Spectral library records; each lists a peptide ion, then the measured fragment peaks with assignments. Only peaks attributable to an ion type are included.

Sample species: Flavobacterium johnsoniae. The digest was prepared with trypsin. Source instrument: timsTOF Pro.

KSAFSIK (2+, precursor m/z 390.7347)
260.198; 4.7 (y2)
270.146; 5.6 (b3-NH3)
288.135; 9.6 (internal SAF-H2O)
306.145; 18.0 (internal SAF)
347.229; 17.1 (y3)
393.176; 26.5 (internal SAFS)
406.245; 5.1 (a4)
417.214; 12.0 (b4-NH3)
434.239; 5.0 (b4)
477.274; 4.6 (y4-NH3)
493.277; 7.0 (a5)
494.297; 26.7 (y4)
521.271; 13.9 (b5)
565.335; 40.5 (y5)
606.361; 10.7 (a6)
634.353; 16.6 (b6)
652.366; 100.0 (y6)
How sure: confident, 99%

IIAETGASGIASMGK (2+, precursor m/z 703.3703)
314.168; 13.1 (internal IAE)
422.205; 50.5 (y4)
493.250; 21.5 (y5)
528.297; 18.3 (b5)
663.338; 100.0 (y7)
694.867; 17.9 (precursor-NH3 2+)
750.385; 59.9 (y8)
878.453; 54.3 (y10)
1091.506; 13.6 (y12-NH3)
1108.513; 32.9 (y12)
1179.568; 68.3 (y13)
How sure: confident, 99%